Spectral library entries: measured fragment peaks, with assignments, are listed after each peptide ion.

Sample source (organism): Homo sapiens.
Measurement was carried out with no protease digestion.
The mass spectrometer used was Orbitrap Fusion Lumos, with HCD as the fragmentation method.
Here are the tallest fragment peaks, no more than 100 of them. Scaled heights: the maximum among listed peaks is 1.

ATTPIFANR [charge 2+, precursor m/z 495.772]
peak 110.071 0.044
peak 115.087 0.020
peak 120.081 0.056 <Imm-F>
peak 127.087 0.026
peak 129.102 0.081
peak 132.102 0.020
peak 136.076 0.075
peak 139.087 0.013
peak 143.081 0.021
peak 143.118 0.016
peak 145.097 0.054 <a2>
peak 153.102 0.033
peak 155.082 0.110 <b2-H2O>
peak 157.097 0.012
peak 159.076 0.012
peak 166.053 0.016
peak 169.134 0.012
peak 171.076 0.025
peak 171.113 0.032 <int. TP-CO>
peak 173.092 0.059 <b2>
peak 173.128 0.013
peak 175.119 0.042 <y1>
peak 181.097 0.045 <int. TP-H2O>
peak 182.082 0.025
peak 183.149 0.182 <int. PI-CO>
peak 185.092 0.037
peak 189.087 0.013
peak 197.129 0.017
peak 199.108 0.040 <int. TP>
peak 201.124 0.015
peak 209.103 0.013
peak 210.124 0.053
peak 211.108 0.036
peak 211.144 0.091 <int. PI>
peak 212.103 0.028
peak 213.087 0.015
peak 217.082 0.029
peak 226.118 0.018
peak 228.134 0.018
peak 238.119 0.018
peak 243.134 0.020
peak 250.155 0.017
peak 256.129 0.189 <b3-H2O>
peak 265.646 0.027
peak 269.113 0.018
peak 283.141 0.012
peak 289.162 0.017 <y2>
peak 292.129 0.016
peak 294.181 0.055
peak 310.679 0.012 <y5 2+>
peak 322.188 0.013
peak 327.166 0.022
peak 331.170 0.012
peak 334.728 0.042
peak 336.257 0.042
peak 356.698 0.029
peak 358.212 0.022 <int. PIF>
peak 359.206 0.467 <y6 2+>
peak 360.199 0.104 <y3>
peak 392.211 0.012
peak 400.724 0.344 <y7-H2O 2+>
peak 403.150 0.020
peak 408.187 0.012
peak 409.729 0.079 <y7 2+>
peak 410.715 0.017
peak 417.200 0.043
peak 421.220 0.015
peak 422.711 0.022
peak 429.237 0.014
peak 434.781 0.013
peak 439.195 0.014
peak 442.243 0.066
peak 467.246 0.015
peak 468.221 0.026
peak 468.265 0.018
peak 477.824 0.034
peak 478.206 0.015
peak 478.245 0.018
peak 484.268 0.014
peak 487.261 0.012 <parent-NH3 2+>
peak 490.242 0.023 <y4-NH3>
peak 507.268 0.663 <y4>
peak 530.283 0.047
peak 570.620 0.012
peak 603.818 0.013
peak 620.352 0.307 <y5>
peak 630.334 0.023
peak 632.335 0.012
peak 643.368 0.014
peak 695.399 0.012
peak 700.380 0.036 <y6-NH3>
peak 715.390 0.017
peak 717.405 1.000 <y6>
peak 723.392 0.013
peak 747.362 0.017
peak 755.436 0.013
peak 774.426 0.031
peak 818.452 0.184 <y7>
peak 844.417 0.015
peak 849.429 0.053
Certainty: confident, 99%

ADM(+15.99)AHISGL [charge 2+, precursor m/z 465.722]
peak 110.071 0.141 <Imm-H>
peak 115.087 0.074
peak 132.102 0.984 <y1>
peak 141.066 0.574
peak 143.118 0.448
peak 145.061 0.190 <int. SG>
peak 159.076 0.449 <a2>
peak 171.113 0.085 <y2-H2O>
peak 178.220 0.041
peak 181.108 0.046 <int. AH-CO>
peak 182.045 0.085
peak 187.071 0.503 <b2>
peak 189.123 1.000 <y2>
peak 201.124 0.089 <int. IS>
peak 209.103 0.254 <int. AH>
peak 223.155 0.091 <int. HI-CO>
peak 251.150 0.194 <int. HI>
peak 258.145 0.064 <y3-H2O>
peak 263.070 0.116 <int. DM(+15.99)>
peak 270.109 0.066 <b3-CH4SO>
peak 271.605 0.044 <b5 2+>
peak 276.155 0.311 <y3>
peak 292.140 0.104
peak 314.150 0.047
peak 316.097 0.041 <b3-H2O>
peak 320.172 0.050 <int. HIS-H2O>
peak 322.187 0.274 <int. AHI>
peak 328.146 0.047 <b6 2+>
peak 330.659 0.064
peak 334.107 0.211 <b3>
peak 338.129 0.040
peak 338.183 0.075 <int. HIS>
peak 339.664 0.069
peak 340.691 0.083 <y7-CH4SO 2+>
peak 356.138 0.286 <int. M(+15.99)AH>
peak 359.169 0.076
peak 362.657 0.059 <b7-H2O 2+>
peak 368.174 0.070
peak 372.689 0.042 <y7 2+>
peak 389.240 0.069 <y4>
peak 395.204 0.057 <int. HISG>
peak 398.204 0.079 <y8-CH4SO 2+>
peak 405.145 0.076 <b4>
peak 405.224 0.079
peak 407.168 0.075
peak 409.219 0.102 <int. AHIS>
peak 424.717 0.067
peak 430.203 0.079 <y8 2+>
peak 433.721 0.131 <parent-CH4SO 2+>
peak 441.228 0.160
peak 442.719 0.081
peak 443.172 0.066
peak 450.209 0.079
peak 460.194 0.063
peak 469.222 0.229 <int. M(+15.99)AHI>
peak 471.166 0.300 <int. DM(+15.99)AH>
peak 478.204 0.191 <b5-CH4SO>
peak 492.256 0.107
peak 496.198 0.040
peak 514.208 0.487 <a5>
peak 520.252 0.084
peak 524.191 0.057 <b5-H2O>
peak 526.299 0.293 <y5>
peak 538.244 0.060
peak 542.203 0.833 <b5>
peak 549.278 0.077
peak 556.255 0.295
peak 563.294 0.086
peak 573.280 0.051
peak 579.326 0.061 <y6-H2O>
peak 584.250 0.272
peak 591.289 0.172 <b6-CH4SO>
peak 595.267 0.049
peak 597.336 0.437 <y6>
peak 607.279 0.058
peak 613.276 0.151
peak 627.292 0.230 <a6>
peak 637.278 0.054 <b6-H2O>
peak 653.271 0.077
peak 655.287 0.400 <b6>
peak 660.309 0.122
peak 664.305 0.059
peak 671.283 0.172
peak 678.320 0.194 <b7-CH4SO>
peak 680.373 0.242 <y7-CH4SO>
peak 710.291 0.115
peak 714.322 0.050 <a7>
peak 717.332 0.131
peak 724.308 0.181 <b7-H2O>
peak 726.361 0.069 <y7-H2O>
peak 728.303 0.223
peak 735.343 0.243 <b8-CH4SO>
peak 742.319 0.332 <b7>
peak 744.372 0.590 <y7>
peak 771.345 0.065 <a8>
peak 781.330 0.269 <b8-H2O>
peak 795.400 0.195 <y8-CH4SO>
peak 799.341 0.429 <b8>
peak 841.387 0.072 <y8-H2O>
peak 859.398 0.488 <y8>
Certainty: confident, 99%

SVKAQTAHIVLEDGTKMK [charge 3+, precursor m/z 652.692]
peak 110.071 0.249 <Imm-H>
peak 120.081 0.104
peak 127.087 0.115
peak 129.102 1.000 <y1-H2O>
peak 130.086 0.057 <y1-NH3>
peak 143.081 0.066
peak 145.097 0.047
peak 147.113 0.101 <y1>
peak 155.082 0.116
peak 159.113 0.623 <a2>
peak 171.076 0.207
peak 185.165 0.052
peak 187.108 0.213 <b2>
peak 201.123 0.041
peak 213.123 0.042
peak 226.119 0.077
peak 226.155 0.041
peak 242.114 0.057
peak 244.129 0.043
peak 251.150 0.046 <int. HI>
peak 278.153 0.154 <y2>
peak 283.140 0.043
peak 319.175 0.098
peak 375.717 0.127
peak 386.240 0.084 <b4>
peak 398.227 0.229
peak 406.248 0.057 <y3>
peak 412.225 0.913 <b8 2+>
peak 425.251 0.102
peak 454.770 0.096
peak 468.767 0.401 <b9 2+>
peak 500.284 0.091
peak 504.305 0.054
peak 509.247 0.082
peak 518.302 0.223 <b10 2+>
peak 564.317 0.279 <y5>
peak 567.311 0.043 <y10 2+>
peak 574.592 0.042
peak 574.842 0.055 <b11 2+>
peak 575.339 0.063 <b11 2+ isotope>
peak 580.256 0.089
peak 581.272 0.046
peak 584.985 0.064
peak 590.658 0.336 <y16 3+>
peak 604.326 0.049
peak 622.330 0.053
peak 624.315 0.053
peak 631.687 0.052
peak 635.848 0.098 <y11 2+>
peak 637.342 0.187
peak 638.353 0.070
peak 646.689 0.066 <parent-H2O 3+>
peak 668.374 0.047 <b7-H2O>
peak 679.346 0.186 <y6>
peak 681.342 0.043
peak 686.385 0.214 <b7>
peak 697.378 0.057
peak 706.343 0.051
peak 721.399 0.057
peak 721.887 0.088 <y13 2+>
peak 725.382 0.047 <b14 2+>
peak 747.358 0.045
peak 748.378 0.068
peak 750.429 0.058
peak 753.390 0.049
peak 768.374 0.045
peak 775.373 0.076
peak 776.416 0.044
peak 776.910 0.058 <y14-H2O 2+>
peak 777.409 0.104 <y14-NH3 2+>
peak 777.908 0.115 <y14-NH3 2+ isotope>
peak 778.400 0.050
peak 785.922 0.103 <y14 2+>
peak 790.371 0.078 <y7-H2O>
peak 796.389 0.043
peak 808.388 0.358 <y7>
peak 812.432 0.114 <y15-H2O 2+>
peak 821.436 0.644 <y15 2+>
peak 849.490 0.062
peak 855.405 0.051
peak 857.415 0.047
peak 862.418 0.050
peak 872.451 0.100
peak 874.432 0.066
peak 876.476 0.057 <y16-H2O 2+>
peak 876.984 0.099 <y16-H2O 2+ isotope>
peak 885.484 0.658 <y16 2+>
peak 903.457 0.041 <y8-H2O>
peak 904.446 0.054 <y8-NH3>
peak 905.476 0.047 <b17 2+>
peak 921.472 0.680 <y8>
peak 927.438 0.041
peak 936.527 0.045 <b9>
peak 1002.522 0.041 <y9-H2O>
peak 1020.540 0.766 <y9>
peak 1035.595 0.060 <b10>
peak 1044.477 0.103
peak 1078.548 0.044
peak 1133.625 0.298 <y10>
peak 1270.688 0.076 <y11>
Certainty: confident, 99%